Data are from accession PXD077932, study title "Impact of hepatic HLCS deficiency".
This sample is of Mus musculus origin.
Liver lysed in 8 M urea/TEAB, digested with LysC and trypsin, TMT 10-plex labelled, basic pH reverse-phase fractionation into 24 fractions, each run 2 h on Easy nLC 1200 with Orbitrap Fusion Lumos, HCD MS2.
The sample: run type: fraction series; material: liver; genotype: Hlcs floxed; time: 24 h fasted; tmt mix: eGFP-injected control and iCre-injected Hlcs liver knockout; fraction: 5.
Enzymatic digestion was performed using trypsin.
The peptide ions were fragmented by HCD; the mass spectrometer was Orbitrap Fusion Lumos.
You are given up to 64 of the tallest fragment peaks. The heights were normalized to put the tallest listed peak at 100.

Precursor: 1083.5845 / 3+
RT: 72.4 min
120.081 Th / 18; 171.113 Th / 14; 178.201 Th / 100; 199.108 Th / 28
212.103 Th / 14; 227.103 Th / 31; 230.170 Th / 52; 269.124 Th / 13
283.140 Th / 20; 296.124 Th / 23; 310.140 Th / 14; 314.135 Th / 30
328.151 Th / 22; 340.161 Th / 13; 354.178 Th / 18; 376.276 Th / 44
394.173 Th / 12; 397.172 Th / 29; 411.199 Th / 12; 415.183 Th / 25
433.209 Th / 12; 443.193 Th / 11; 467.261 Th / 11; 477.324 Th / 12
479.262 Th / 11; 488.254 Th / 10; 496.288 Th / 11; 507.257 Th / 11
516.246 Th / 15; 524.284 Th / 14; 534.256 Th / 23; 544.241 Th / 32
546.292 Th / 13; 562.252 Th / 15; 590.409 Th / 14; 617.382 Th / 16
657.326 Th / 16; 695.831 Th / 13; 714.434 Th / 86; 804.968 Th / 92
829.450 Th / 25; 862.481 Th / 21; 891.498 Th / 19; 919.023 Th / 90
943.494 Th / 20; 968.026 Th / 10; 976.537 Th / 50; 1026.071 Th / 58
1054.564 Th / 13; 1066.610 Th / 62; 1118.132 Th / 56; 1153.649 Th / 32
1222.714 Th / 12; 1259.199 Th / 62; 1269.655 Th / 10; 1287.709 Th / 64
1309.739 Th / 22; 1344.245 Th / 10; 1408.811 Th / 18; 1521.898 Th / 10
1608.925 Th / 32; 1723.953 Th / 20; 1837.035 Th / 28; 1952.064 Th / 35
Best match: TPESFLGPNAALVDLDSLVSRPGPTPPGSK(tmt)
Reliability: 0.99
Mods: a TMT 6/10/11-plex tag on K30 | Chemical formula: C142[13C]4H235N36[15N]O46 | Calculated mass: 3247.7291 Da | Bonds covered: 21 of 29 | Source protein: Epsin-1 (Epn1, Q80VP1) | Protein positions: 469-498 | Species: Mus musculus
Peaks accounted for: 120.081: imm(F) | 171.113: a2+ | 199.108: b2+ | 212.103: PN internal | 227.103: PE internal | 230.170: intact tag | 269.124: GPN internal | 283.140: PNA internal | 296.124: PES-H2O internal | 310.140: b3-H2O+ | 314.135: PES internal | 328.151: b3+ | 340.161: GPNA internal | 354.178: PNAA internal | 376.276: y1+ | 397.172: b4-H2O+ | 415.183: b4+ | 467.261: PNAAL internal | 534.256: a5+ | 544.241: b5-H2O+ | 562.252: b5+ | 617.382: y4+ | 657.326: b6-H2O+ | 714.434: y5+ | 804.968: y14++ | 862.481: y15++ | 919.023: y16++ | 968.026: y17-NH3++ | 976.537: y17++ | 1026.071: y18++ | 1066.610: y9+ | 1118.132: y20++ | 1153.649: y21++ | 1222.714: y10+ | 1259.199: y23++ | 1287.709: y24++ | 1309.739: y11+ | 1344.245: y25++ | 1408.811: y12+ | 1521.898: y13+ | 1608.925: y14+ | 1723.953: y15+ | 1837.035: y16+ | 1952.064: y17+